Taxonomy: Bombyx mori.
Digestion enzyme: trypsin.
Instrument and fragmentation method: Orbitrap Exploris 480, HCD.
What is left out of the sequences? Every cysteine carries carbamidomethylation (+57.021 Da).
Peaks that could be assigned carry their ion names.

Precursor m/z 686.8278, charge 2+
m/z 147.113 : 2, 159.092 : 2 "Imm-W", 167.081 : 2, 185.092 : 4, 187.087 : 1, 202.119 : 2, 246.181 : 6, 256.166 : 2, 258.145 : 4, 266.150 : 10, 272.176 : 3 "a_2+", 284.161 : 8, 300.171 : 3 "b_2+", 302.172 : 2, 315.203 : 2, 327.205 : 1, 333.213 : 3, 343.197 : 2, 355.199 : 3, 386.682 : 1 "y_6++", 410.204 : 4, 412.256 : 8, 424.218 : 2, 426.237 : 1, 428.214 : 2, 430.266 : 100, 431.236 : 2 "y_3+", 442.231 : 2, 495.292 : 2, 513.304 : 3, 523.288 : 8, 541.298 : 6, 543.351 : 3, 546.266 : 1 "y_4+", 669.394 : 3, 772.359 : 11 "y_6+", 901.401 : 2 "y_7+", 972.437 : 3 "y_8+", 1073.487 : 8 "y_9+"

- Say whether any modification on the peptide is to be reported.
  None.

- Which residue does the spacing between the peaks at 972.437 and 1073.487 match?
  Observed 101.050, residue mass 101.048, matched to threonine (T).

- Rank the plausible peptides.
  IWTAEPEDQQR
Assignment confidence: firm, 99%

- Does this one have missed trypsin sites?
  No.

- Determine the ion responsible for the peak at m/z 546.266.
  The peak at m/z 546.266 is assigned to y_4+, which represents the last 4 residues (DQQR), charge 1+.

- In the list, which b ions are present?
  b2.

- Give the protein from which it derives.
  Signal transducer and activator of transcription (100302627, A0A8R2QX78), residues 42 to 52 (shared; other genes: 1).